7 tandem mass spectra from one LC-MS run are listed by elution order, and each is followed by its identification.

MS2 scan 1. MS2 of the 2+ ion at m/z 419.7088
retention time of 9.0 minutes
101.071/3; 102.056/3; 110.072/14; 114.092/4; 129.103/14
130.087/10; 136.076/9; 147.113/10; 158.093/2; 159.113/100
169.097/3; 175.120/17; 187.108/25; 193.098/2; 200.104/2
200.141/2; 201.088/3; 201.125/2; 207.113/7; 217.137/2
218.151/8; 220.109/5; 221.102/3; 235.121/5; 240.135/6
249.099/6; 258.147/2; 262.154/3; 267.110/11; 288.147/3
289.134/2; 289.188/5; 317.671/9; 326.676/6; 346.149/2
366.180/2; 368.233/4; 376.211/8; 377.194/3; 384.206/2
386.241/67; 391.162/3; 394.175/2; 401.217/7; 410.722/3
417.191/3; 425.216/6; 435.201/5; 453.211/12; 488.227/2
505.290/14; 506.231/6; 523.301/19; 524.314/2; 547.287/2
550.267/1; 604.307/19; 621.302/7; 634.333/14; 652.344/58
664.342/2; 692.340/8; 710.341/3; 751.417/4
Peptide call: AYGGEVSR (probable)
Mods: none
Mass error: +5.9 ppm
Backbone bonds with an ion: 4 of 7
Species: Methanococcus maripaludis
Annotated peaks:
101.071/3 [?]; 102.056/3 [imm E]; 110.072/14 [?]; 114.092/4 [?]; 129.103/14 [?]
130.087/10 [?]; 136.076/9 [imm Y]; 147.113/10 [?]; 158.093/2 [y1-17]; 159.113/100 [?]
169.097/3 [?]; 175.120/17 [y1]; 187.108/25 [?]; 193.098/2 [?]; 200.104/2 [?]
200.141/2 [?]; 201.088/3 [?]; 201.125/2 [?]; 207.113/7 [a2]; 217.137/2 [?]
218.151/8 [?]; 220.109/5 [?]; 221.102/3 [?]; 235.121/5 [?]; 240.135/6 [?]
249.099/6 [?]; 258.147/2 [?]; 262.154/3 [y2]; 267.110/11 [?]; 288.147/3 [?]
289.134/2 [?]; 289.188/5 [?]; 317.671/9 [?]; 326.676/6 [?]; 346.149/2 [?]
366.180/2 [?]; 368.233/4 [?]; 376.211/8 [?]; 377.194/3 [?]; 384.206/2 [?]
386.241/67 [?]; 391.162/3 [?]; 394.175/2 [?]; 401.217/7 [?]; 410.722/3 [?]
417.191/3 [?]; 425.216/6 [?]; 435.201/5 [?]; 453.211/12 [?]; 488.227/2 [?]
505.290/14 [?]; 506.231/6 [?]; 523.301/19 [?]; 524.314/2 [?]; 547.287/2 [y5]
550.267/1 [?]; 604.307/19 [y6]; 621.302/7 [?]; 634.333/14 [?]; 652.344/58 [?]
664.342/2 [?]; 692.340/8 [?]; 710.341/3 [?]; 751.417/4 [?]

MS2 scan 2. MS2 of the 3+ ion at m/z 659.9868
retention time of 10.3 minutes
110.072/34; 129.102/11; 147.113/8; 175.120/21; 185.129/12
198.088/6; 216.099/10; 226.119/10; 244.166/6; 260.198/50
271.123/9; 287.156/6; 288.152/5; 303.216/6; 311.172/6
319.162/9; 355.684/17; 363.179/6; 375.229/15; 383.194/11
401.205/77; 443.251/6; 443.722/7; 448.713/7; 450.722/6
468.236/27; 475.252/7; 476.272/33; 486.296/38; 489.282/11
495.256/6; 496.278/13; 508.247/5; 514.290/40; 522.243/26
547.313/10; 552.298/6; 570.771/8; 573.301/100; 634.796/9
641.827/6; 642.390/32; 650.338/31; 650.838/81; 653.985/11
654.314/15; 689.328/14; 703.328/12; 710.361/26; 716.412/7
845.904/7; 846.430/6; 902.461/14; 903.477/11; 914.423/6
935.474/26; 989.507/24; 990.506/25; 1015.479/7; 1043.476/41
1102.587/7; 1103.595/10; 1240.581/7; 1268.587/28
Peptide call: MRPHTGSFEPQHPVSDR (probable)
Mods: none
Mass error: +5.6 ppm
Backbone bonds with an ion: 6 of 16
Species: Nitratidesulfovibrio vulgaris
Annotated peaks:
110.072/34 [imm H]; 129.102/11 [?]; 147.113/8 [?]; 175.120/21 [y1]; 185.129/12 [?]
198.088/6 [?]; 216.099/10 [?]; 226.119/10 [?]; 244.166/6 [?]; 260.198/50 [?]
271.123/9 [b2-17]; 287.156/6 [y5(2+)]; 288.152/5 [b2]; 303.216/6 [?]; 311.172/6 [?]
319.162/9 [?]; 355.684/17 [y6(2+)]; 363.179/6 [internal PQH]; 375.229/15 [?]; 383.194/11 [?]
401.205/77 [?]; 443.251/6 [?]; 443.722/7 [?]; 448.713/7 [b8-18(2+)]; 450.722/6 [?]
468.236/27 [y8(2+)]; 475.252/7 [?]; 476.272/33 [?]; 486.296/38 [?]; 489.282/11 [?]
495.256/6 [?]; 496.278/13 [?]; 508.247/5 [?]; 514.290/40 [?]; 522.243/26 [b9(2+)]
547.313/10 [?]; 552.298/6 [?]; 570.771/8 [b10(2+)]; 573.301/100 [y5]; 634.796/9 [b11(2+)]
641.827/6 [?]; 642.390/32 [?]; 650.338/31 [?]; 650.838/81 [?]; 653.985/11 [p-18(3+)]
654.314/15 [p-17(3+)]; 689.328/14 [?]; 703.328/12 [b12(2+)]; 710.361/26 [y6]; 716.412/7 [?]
845.904/7 [y15(2+)]; 846.430/6 [?]; 902.461/14 [?]; 903.477/11 [?]; 914.423/6 [?]
935.474/26 [y8]; 989.507/24 [?]; 990.506/25 [?]; 1015.479/7 [?]; 1043.476/41 [b9]
1102.587/7 [?]; 1103.595/10 [?]; 1240.581/7 [?]; 1268.587/28 [b11]
Probable second peptide in the scan: QSISGENIGEKR (2+, m/z 659.34): b2 216.10, y2 303.22, y4 489.28, y6 716.41, y9 989.51, b10 1015.48, y10 1102.59

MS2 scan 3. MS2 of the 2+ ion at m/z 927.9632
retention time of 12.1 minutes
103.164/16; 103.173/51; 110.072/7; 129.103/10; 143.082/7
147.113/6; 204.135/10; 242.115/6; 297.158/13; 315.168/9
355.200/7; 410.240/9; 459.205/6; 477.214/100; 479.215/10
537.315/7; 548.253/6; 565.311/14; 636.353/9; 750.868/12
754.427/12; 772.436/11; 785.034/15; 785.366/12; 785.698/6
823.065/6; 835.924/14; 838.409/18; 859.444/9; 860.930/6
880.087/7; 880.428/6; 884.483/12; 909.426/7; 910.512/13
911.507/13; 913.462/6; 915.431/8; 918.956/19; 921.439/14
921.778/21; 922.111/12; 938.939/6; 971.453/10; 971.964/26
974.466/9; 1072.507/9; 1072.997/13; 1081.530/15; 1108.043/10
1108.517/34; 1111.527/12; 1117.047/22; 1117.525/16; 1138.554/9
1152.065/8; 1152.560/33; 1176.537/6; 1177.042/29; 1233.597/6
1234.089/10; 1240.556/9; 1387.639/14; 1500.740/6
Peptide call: SPGIIFEHDSGKTHSSR (confident)
Mods: none
Mass error: +5.3 ppm
Backbone bonds with an ion: 8 of 16
Species: Nitratidesulfovibrio vulgaris
Annotated peaks:
103.164/16 [?]; 103.173/51 [?]; 110.072/7 [imm H]; 129.103/10 [?]; 143.082/7 [?]
147.113/6 [?]; 204.135/10 [?]; 242.115/6 [b3]; 297.158/13 [?]; 315.168/9 [?]
355.200/7 [b4]; 410.240/9 [?]; 459.205/6 [?]; 477.214/100 [?]; 479.215/10 [?]
537.315/7 [?]; 548.253/6 [?]; 565.311/14 [?]; 636.353/9 [?]; 750.868/12 [y13(2+)]
754.427/12 [?]; 772.436/11 [?]; 785.034/15 [?]; 785.366/12 [?]; 785.698/6 [?]
823.065/6 [?]; 835.924/14 [y15(2+)]; 838.409/18 [?]; 859.444/9 [y8]; 860.930/6 [?]
880.087/7 [?]; 880.428/6 [?]; 884.483/12 [?]; 909.426/7 [?]; 910.512/13 [?]
911.507/13 [?]; 913.462/6 [?]; 915.431/8 [?]; 918.956/19 [p-18(2+)]; 921.439/14 [?]
921.778/21 [?]; 922.111/12 [?]; 938.939/6 [?]; 971.453/10 [?]; 971.964/26 [?]
974.466/9 [y9]; 1072.507/9 [?]; 1072.997/13 [?]; 1081.530/15 [?]; 1108.043/10 [?]
1108.517/34 [?]; 1111.527/12 [y10]; 1117.047/22 [?]; 1117.525/16 [?]; 1138.554/9 [?]
1152.065/8 [?]; 1152.560/33 [?]; 1176.537/6 [?]; 1177.042/29 [?]; 1233.597/6 [?]
1234.089/10 [?]; 1240.556/9 [y11]; 1387.639/14 [y12]; 1500.740/6 [y13]

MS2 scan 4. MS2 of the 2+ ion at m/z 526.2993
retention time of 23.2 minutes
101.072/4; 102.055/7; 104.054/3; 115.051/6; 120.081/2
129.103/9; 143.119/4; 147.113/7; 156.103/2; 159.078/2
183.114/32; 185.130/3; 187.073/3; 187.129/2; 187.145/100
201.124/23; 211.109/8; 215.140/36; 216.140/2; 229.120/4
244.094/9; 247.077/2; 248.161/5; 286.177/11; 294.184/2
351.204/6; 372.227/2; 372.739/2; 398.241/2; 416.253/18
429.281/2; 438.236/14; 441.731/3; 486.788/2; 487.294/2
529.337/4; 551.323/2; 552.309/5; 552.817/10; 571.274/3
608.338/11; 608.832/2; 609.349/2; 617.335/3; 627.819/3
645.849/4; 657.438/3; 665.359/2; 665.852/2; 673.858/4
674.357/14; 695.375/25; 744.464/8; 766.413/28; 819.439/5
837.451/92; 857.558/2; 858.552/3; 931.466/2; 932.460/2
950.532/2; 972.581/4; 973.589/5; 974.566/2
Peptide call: TLAASGISGFK (confident)
Mods: none
Mass error: +12.4 ppm
Backbone bonds with an ion: 10 of 10
Species: Nitratidesulfovibrio vulgaris
Annotated peaks:
101.072/4 [?]; 102.055/7 [?]; 104.054/3 [?]; 115.051/6 [?]; 120.081/2 [imm F]
129.103/9 [y1-18]; 143.119/4 [?]; 147.113/7 [y1]; 156.103/2 [?]; 159.078/2 [internal AS]
183.114/32 [internal IS-18]; 185.130/3 [internal LA]; 187.073/3 [?]; 187.129/2 [?]; 187.145/100 [a2]
201.124/23 [internal IS]; 211.109/8 [?]; 215.140/36 [b2]; 216.140/2 [?]; 229.120/4 [?]
244.094/9 [?]; 247.077/2 [?]; 248.161/5 [?]; 286.177/11 [b3]; 294.184/2 [y2]
351.204/6 [y3]; 372.227/2 [?]; 372.739/2 [?]; 398.241/2 [?]; 416.253/18 [?]
429.281/2 [?]; 438.236/14 [y4]; 441.731/3 [?]; 486.788/2 [?]; 487.294/2 [?]
529.337/4 [?]; 551.323/2 [y5]; 552.309/5 [?]; 552.817/10 [?]; 571.274/3 [?]
608.338/11 [y6]; 608.832/2 [?]; 609.349/2 [?]; 617.335/3 [?]; 627.819/3 [?]
645.849/4 [?]; 657.438/3 [?]; 665.359/2 [?]; 665.852/2 [?]; 673.858/4 [?]
674.357/14 [?]; 695.375/25 [y7]; 744.464/8 [?]; 766.413/28 [y8]; 819.439/5 [y9-18]
837.451/92 [y9]; 857.558/2 [?]; 858.552/3 [?]; 931.466/2 [?]; 932.460/2 [?]
950.532/2 [y10]; 972.581/4 [?]; 973.589/5 [?]; 974.566/2 [?]

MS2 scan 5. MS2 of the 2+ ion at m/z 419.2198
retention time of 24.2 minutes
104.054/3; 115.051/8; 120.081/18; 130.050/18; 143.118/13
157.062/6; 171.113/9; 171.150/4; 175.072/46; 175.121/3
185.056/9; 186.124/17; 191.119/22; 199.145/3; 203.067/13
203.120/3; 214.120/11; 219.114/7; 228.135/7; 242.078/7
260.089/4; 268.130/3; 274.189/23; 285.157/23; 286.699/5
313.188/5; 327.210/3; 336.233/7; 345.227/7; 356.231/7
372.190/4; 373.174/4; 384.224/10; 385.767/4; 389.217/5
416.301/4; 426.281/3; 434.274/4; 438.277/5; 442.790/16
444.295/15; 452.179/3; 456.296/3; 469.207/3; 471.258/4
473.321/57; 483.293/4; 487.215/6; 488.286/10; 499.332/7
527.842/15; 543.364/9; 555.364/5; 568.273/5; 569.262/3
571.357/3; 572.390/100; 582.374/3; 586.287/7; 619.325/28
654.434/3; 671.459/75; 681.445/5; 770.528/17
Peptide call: AFMVDVR (confident)
Mods: none
Mass error: +4.3 ppm
Backbone bonds with an ion: 5 of 6
Species: Nitratidesulfovibrio vulgaris
Annotated peaks:
104.054/3 [imm M]; 115.051/8 [?]; 120.081/18 [imm F]; 130.050/18 [?]; 143.118/13 [?]
157.062/6 [?]; 171.113/9 [?]; 171.150/4 [?]; 175.072/46 [?]; 175.121/3 [y1]
185.056/9 [?]; 186.124/17 [?]; 191.119/22 [a2]; 199.145/3 [?]; 203.067/13 [?]
203.120/3 [?]; 214.120/11 [?]; 219.114/7 [b2]; 228.135/7 [?]; 242.078/7 [?]
260.089/4 [?]; 268.130/3 [?]; 274.189/23 [y2]; 285.157/23 [?]; 286.699/5 [?]
313.188/5 [?]; 327.210/3 [?]; 336.233/7 [?]; 345.227/7 [?]; 356.231/7 [?]
372.190/4 [y3-17]; 373.174/4 [?]; 384.224/10 [?]; 385.767/4 [?]; 389.217/5 [y3]
416.301/4 [?]; 426.281/3 [?]; 434.274/4 [?]; 438.277/5 [?]; 442.790/16 [?]
444.295/15 [?]; 452.179/3 [?]; 456.296/3 [?]; 469.207/3 [?]; 471.258/4 [y4-17]
473.321/57 [?]; 483.293/4 [?]; 487.215/6 [?]; 488.286/10 [y4]; 499.332/7 [?]
527.842/15 [?]; 543.364/9 [?]; 555.364/5 [?]; 568.273/5 [?]; 569.262/3 [?]
571.357/3 [?]; 572.390/100 [?]; 582.374/3 [?]; 586.287/7 [?]; 619.325/28 [y5]
654.434/3 [?]; 671.459/75 [?]; 681.445/5 [?]; 770.528/17 [?]
Probable second peptide in the scan: DSGLNVVVGLRK (3+, m/z 419.58): b2 203.07, b3 260.09, b4 373.17, y3 416.30, y4 473.32, b5 487.22, y5 572.39, b6 586.29, y6 671.46, y7 770.53

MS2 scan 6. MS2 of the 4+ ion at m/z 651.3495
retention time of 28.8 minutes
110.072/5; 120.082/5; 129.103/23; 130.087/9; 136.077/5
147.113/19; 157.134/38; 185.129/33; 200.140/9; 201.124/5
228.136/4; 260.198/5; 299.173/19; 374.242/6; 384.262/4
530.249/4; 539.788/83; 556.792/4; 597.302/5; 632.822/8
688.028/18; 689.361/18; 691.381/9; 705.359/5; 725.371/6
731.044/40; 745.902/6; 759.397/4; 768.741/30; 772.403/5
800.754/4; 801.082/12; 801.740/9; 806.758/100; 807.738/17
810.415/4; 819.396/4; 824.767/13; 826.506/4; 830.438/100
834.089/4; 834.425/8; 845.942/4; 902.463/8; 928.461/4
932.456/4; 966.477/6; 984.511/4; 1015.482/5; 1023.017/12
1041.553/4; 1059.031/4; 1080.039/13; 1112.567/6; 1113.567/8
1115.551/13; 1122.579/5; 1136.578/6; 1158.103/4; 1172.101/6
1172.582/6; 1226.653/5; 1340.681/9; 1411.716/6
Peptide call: IANLESERQAILADYRAQGENIK (confident)
Mods: none
Mass error: +6.8 ppm
Backbone bonds with an ion: 14 of 22
Species: Nitratidesulfovibrio vulgaris
Annotated peaks:
110.072/5 [?]; 120.082/5 [?]; 129.103/23 [y1-18]; 130.087/9 [y1-17]; 136.077/5 [imm Y]
147.113/19 [y1]; 157.134/38 [a2]; 185.129/33 [b2]; 200.140/9 [internal NL-28]; 201.124/5 [?]
228.136/4 [internal NL]; 260.198/5 [y2]; 299.173/19 [b3]; 374.242/6 [y3]; 384.262/4 [?]
530.249/4 [?]; 539.788/83 [y9(2+)]; 556.792/4 [b10(2+)]; 597.302/5 [y10(2+)]; 632.822/8 [y11(2+)]
688.028/18 [y18(3+)]; 689.361/18 [y12(2+)]; 691.381/9 [?]; 705.359/5 [?]; 725.371/6 [?]
731.044/40 [y19(3+)]; 745.902/6 [y13(2+)]; 759.397/4 [y7]; 768.741/30 [y20(3+)]; 772.403/5 [?]
800.754/4 [?]; 801.082/12 [?]; 801.740/9 [?]; 806.758/100 [y21(3+)]; 807.738/17 [?]
810.415/4 [?]; 819.396/4 [?]; 824.767/13 [?]; 826.506/4 [?]; 830.438/100 [y22(3+)]
834.089/4 [?]; 834.425/8 [?]; 845.942/4 [?]; 902.463/8 [?]; 928.461/4 [?]
932.456/4 [?]; 966.477/6 [?]; 984.511/4 [?]; 1015.482/5 [?]; 1023.017/12 [y18-17(2+)]
1041.553/4 [?]; 1059.031/4 [?]; 1080.039/13 [?]; 1112.567/6 [b10]; 1113.567/8 [b10+i]
1115.551/13 [?]; 1122.579/5 [?]; 1136.578/6 [?]; 1158.103/4 [?]; 1172.101/6 [b21(2+)]
1172.582/6 [?]; 1226.653/5 [?]; 1340.681/9 [?]; 1411.716/6 [?]

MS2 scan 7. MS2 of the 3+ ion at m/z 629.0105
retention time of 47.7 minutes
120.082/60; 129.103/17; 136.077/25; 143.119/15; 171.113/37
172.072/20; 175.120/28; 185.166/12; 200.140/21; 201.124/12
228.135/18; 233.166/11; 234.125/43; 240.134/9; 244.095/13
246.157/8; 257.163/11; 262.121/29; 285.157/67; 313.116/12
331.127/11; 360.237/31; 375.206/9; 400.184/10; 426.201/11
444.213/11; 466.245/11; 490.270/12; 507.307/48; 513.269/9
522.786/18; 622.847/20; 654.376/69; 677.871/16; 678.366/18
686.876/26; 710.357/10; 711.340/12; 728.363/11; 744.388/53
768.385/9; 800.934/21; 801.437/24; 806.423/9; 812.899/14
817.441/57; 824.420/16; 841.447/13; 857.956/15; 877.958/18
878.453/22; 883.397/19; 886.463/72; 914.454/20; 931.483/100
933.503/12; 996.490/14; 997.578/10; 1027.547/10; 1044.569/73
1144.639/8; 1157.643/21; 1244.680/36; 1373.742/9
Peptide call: IGNLDQSLLNYFFGKR (confident)
Mods: none
Mass error: +10.8 ppm
Backbone bonds with an ion: 14 of 15
Species: Nitratidesulfovibrio vulgaris
Annotated peaks:
120.082/60 [imm F]; 129.103/17 [?]; 136.077/25 [imm Y]; 143.119/15 [a2]; 171.113/37 [b2]
172.072/20 [internal GN]; 175.120/28 [y1]; 185.166/12 [?]; 200.140/21 [internal NL-28]; 201.124/12 [internal SL]
228.135/18 [internal NL]; 233.166/11 [?]; 234.125/43 [?]; 240.134/9 [?]; 244.095/13 [internal DQ]
246.157/8 [?]; 257.163/11 [a3]; 262.121/29 [?]; 285.157/67 [b3]; 313.116/12 [internal DQS-18]
331.127/11 [internal DQS]; 360.237/31 [y3]; 375.206/9 [?]; 400.184/10 [internal GNLD]; 426.201/11 [?]
444.213/11 [internal LDQS]; 466.245/11 [y7(2+)]; 490.270/12 [?]; 507.307/48 [y4]; 513.269/9 [b5]
522.786/18 [y8(2+)]; 622.847/20 [y10(2+)]; 654.376/69 [y5]; 677.871/16 [y11-18(2+)]; 678.366/18 [y11-17(2+)]
686.876/26 [y11(2+)]; 710.357/10 [b7-18]; 711.340/12 [b7-17]; 728.363/11 [b7]; 744.388/53 [y12(2+)]
768.385/9 [?]; 800.934/21 [y13(2+)]; 801.437/24 [y13(2+)+i]; 806.423/9 [?]; 812.899/14 [?]
817.441/57 [y6]; 824.420/16 [b8-17]; 841.447/13 [b8]; 857.956/15 [y14(2+)]; 877.958/18 [y15-17(2+)]
878.453/22 [y15-17(2+)+i]; 883.397/19 [?]; 886.463/72 [y15(2+)]; 914.454/20 [y7-17]; 931.483/100 [y7]
933.503/12 [?]; 996.490/14 [?]; 997.578/10 [?]; 1027.547/10 [y8-17]; 1044.569/73 [y8]
1144.639/8 [?]; 1157.643/21 [y9]; 1244.680/36 [y10]; 1373.742/9 [?]

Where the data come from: Species listed for the study: Nitratidesulfovibrio vulgaris str. Hildenborough and Methanococcus maripaludis S2. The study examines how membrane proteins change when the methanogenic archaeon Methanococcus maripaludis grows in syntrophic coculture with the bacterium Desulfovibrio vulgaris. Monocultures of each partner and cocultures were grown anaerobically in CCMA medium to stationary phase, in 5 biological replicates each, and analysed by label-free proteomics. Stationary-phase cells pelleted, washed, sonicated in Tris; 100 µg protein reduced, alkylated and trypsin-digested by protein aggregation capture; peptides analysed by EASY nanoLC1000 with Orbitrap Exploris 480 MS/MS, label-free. Sample details: material: whole cells; medium: CCMA medium, anaerobic, 37 °C; time: stationary phase. Proteolysis: trypsin. Run on Orbitrap Exploris 480, fragmented with HCD.